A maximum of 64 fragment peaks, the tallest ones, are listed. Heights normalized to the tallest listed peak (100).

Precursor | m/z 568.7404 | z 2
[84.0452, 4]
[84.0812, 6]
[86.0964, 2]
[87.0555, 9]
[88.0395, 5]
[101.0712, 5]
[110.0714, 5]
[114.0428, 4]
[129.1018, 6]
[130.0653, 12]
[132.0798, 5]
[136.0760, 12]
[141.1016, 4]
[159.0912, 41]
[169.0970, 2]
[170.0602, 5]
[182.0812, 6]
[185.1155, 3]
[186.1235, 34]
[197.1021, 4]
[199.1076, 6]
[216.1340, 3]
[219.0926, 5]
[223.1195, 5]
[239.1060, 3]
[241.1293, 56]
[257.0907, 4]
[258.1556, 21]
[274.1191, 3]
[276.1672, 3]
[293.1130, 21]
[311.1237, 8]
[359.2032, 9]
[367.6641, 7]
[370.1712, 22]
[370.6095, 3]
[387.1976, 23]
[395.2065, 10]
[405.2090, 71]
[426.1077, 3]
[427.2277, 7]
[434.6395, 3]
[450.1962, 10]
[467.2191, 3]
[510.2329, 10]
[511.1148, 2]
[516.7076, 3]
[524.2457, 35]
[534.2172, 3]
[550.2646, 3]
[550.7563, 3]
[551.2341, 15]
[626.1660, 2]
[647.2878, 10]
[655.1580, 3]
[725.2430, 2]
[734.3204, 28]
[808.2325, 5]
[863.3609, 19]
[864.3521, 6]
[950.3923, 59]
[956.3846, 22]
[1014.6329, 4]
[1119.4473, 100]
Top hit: WSESHDRGY
Probability: 99%
Elemental formula: C49H65N15O17
Calculated monoisotopic mass: 1135.4683 Da
Intensity explained: 27%
Bond coverage: 8 of 8
Organism: Homo sapiens
Observed mass: 1135.466 Da
Order not fixed by the main ion series: none
Fragment assignments: 84.0452 immonium E-H2O; 88.0395 immonium D; 110.0714 immonium H; 136.0760 immonium Y; 159.0912 immonium W; 182.0812 y1; 239.1060 y2; 274.1191 b2; 367.6641 y6++; 395.2065 y3; 510.2329 y4; 647.2878 y5; 734.3204 y6; 863.3609 y7; 950.3923 y8

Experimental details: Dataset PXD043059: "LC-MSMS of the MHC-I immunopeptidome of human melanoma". The sample was prepared from Homo sapiens. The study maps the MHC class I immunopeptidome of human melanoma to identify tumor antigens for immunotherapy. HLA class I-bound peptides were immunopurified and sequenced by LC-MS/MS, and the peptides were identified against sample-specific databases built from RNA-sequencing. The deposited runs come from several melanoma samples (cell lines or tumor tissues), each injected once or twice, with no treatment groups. Protease: none. Tandem mass spectra were obtained on orbitrap.